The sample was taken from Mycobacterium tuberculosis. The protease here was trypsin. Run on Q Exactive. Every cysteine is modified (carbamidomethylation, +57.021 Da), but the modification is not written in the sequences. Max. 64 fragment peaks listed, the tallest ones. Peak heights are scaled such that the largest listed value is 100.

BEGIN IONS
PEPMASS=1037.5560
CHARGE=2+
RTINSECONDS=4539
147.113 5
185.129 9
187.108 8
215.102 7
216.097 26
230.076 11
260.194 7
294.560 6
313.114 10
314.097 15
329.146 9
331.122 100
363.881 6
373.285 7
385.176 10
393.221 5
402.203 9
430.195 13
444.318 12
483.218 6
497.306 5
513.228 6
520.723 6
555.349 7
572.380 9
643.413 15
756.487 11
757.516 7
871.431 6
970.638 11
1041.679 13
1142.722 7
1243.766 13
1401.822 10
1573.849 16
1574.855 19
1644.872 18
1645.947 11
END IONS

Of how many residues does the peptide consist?
A total of 21 residues.

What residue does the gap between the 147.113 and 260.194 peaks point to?
The spacing comes out at 113.081. That corresponds to leucine or isoleucine (L/I), residue mass 113.084.

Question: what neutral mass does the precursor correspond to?
Computed: 2073.097 Da. Method: (m/z − 1.00728) × 2.

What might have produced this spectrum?
TNDVAGDGTTTATILAQALIK 99%

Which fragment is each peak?
y_1 147.11, internal LA 185.13, internal DV-CO 187.11, internal DV 215.10, b_2 216.10, internal ND 230.08, y_2 260.19, b_3-H2O 313.11, b_3-NH3 314.10, internal NDV 329.15, b_3 331.12, y_3 373.29, b_4 430.20, y_4 444.32, b_5-H2O 483.22, y_5-NH3 555.35, y_5 572.38, y_6 643.41, y_7 756.49, y_9 970.64, y_10 1041.68, y_11 1142.72, y_12 1243.77, y_14 1401.82, y_16 1573.85, y_16 iso1 1574.86

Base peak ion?
At m/z 331.122: b_3, corresponding to the first 3 residues (TND), charge 1+.

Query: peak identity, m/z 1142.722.
The signal at m/z 1142.722 is annotated y_11: the last 11 residues (TATILAQALIK), charge 1+.

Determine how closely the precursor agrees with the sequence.
The deviation from the calculated m/z of 1037.5550 is +1.0 ppm.

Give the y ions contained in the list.
y1, y2, y3, y4, y5, y6, y7, y9, y10, y11, y12, y14 and y16.